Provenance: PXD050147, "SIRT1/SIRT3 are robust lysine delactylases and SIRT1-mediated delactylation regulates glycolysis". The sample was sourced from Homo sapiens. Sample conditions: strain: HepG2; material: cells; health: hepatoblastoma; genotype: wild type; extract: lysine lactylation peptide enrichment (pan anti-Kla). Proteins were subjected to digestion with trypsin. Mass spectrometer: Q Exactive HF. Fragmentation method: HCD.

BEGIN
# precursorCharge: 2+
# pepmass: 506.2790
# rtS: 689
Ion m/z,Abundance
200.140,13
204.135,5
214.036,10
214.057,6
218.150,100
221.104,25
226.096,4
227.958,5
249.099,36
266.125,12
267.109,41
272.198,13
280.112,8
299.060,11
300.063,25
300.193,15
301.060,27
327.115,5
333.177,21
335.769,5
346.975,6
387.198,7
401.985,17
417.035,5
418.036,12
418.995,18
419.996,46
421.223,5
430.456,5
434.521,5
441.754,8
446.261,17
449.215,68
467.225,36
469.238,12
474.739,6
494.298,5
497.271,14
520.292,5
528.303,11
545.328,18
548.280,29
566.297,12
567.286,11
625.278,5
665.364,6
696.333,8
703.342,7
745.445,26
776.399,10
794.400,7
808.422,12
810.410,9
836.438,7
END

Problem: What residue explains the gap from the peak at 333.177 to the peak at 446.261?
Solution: The step is 113.084; leucine or isoleucine (L/I) has residue mass 113.084 and matches it.

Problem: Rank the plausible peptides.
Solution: EHK(lac)VIDAK (90%)

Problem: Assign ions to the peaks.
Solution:
200.140: y2-H2O
218.150: y2
249.099: b2-H2O
267.109: b2
272.198: int(K(lac)V-CO)
300.193: int(K(lac)V)
333.177: y3
441.754: y7++
446.261: y4
449.215: b3-H2O
467.225: b3
497.271: p-H2O++
528.303: y5-NH3
545.328: y5
548.280: b4-H2O
566.297: b4
745.445: y6
776.399: b6-H2O
794.400: b6

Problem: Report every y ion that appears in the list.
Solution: y2, y3, y4, y5, y6 and y7.